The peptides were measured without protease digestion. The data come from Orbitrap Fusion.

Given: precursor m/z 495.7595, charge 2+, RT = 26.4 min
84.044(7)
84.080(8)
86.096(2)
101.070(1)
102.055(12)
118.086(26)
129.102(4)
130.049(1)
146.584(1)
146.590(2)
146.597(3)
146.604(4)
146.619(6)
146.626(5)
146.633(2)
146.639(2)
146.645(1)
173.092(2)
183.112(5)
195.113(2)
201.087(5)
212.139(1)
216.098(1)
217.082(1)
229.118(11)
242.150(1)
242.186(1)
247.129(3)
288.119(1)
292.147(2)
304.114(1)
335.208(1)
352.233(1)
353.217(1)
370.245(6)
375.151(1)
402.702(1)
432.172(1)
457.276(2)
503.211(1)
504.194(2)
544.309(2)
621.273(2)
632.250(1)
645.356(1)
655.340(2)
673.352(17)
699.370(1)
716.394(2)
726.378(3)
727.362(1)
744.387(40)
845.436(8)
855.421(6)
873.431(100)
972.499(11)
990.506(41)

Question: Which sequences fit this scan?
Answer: KLQSSEAEV
Reliability: very high

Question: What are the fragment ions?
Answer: y1 (118.086), y2 (247.129), y6 (621.273), b2 (242.186), b3 (370.245), b4 (457.276), b5 (544.309), b6 (673.352), b7 (744.387), b8 (873.431), y2-H2O (229.118), b3-H2O (352.233), b3-NH3 (353.217), b6-H2O (655.340), b7-H2O (726.378), b7-NH3 (727.362), b8-H2O (855.421), a6 (645.356), a7 (716.394), a8 (845.436), p (990.506), EA-CO internal (173.092), EA internal (201.087), QS internal (216.098), SE internal (217.082), LQ internal (242.150), SEA internal (288.119), SSE internal (304.114), SSEA internal (375.151), QSSE internal (432.172), immonium E-H2O (84.044), immonium K-NH3 (84.080), immonium L/I (86.096), immonium Q (101.070), immonium E (102.055)